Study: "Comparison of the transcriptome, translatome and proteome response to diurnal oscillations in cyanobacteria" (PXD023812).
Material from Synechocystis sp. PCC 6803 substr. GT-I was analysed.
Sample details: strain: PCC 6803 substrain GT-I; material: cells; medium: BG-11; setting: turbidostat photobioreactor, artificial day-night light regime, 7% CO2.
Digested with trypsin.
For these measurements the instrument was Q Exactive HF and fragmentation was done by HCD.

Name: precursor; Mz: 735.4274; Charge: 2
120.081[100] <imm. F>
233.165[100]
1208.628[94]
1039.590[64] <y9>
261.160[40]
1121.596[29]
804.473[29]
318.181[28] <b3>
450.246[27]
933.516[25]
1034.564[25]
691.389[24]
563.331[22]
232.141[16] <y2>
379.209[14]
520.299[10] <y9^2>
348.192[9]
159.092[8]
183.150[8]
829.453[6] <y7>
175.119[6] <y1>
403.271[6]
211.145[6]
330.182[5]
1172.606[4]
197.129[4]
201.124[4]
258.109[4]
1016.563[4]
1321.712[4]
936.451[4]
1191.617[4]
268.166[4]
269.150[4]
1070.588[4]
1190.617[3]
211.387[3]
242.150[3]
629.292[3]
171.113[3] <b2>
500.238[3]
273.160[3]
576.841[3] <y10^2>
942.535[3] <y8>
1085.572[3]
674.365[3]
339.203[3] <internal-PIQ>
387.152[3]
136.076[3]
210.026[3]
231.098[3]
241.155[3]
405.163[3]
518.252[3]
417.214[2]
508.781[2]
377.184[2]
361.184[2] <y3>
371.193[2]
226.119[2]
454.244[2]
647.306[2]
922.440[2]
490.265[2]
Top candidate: LGFIPIQNIIEGR, 0.99
Bonds covered: 8 of 12 | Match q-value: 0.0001 | Protein: Slr6016 protein (slr6016, Q6YRS9) | Protein positions: 462-474 | Precursor neutral mass: 1468.840 Da
Apparently also in the isolation window: FLSSTELQIAFGR [z=2] - 261.160 is b2, 348.192 is b3, 379.209 is y3, 450.246 is y4, 563.331 is y5, 691.389 is y6, 804.473 is y7, 933.516 is y8, 1034.564 is y9, 1121.596 is y10, 1208.628 is y11, 1321.712 is y12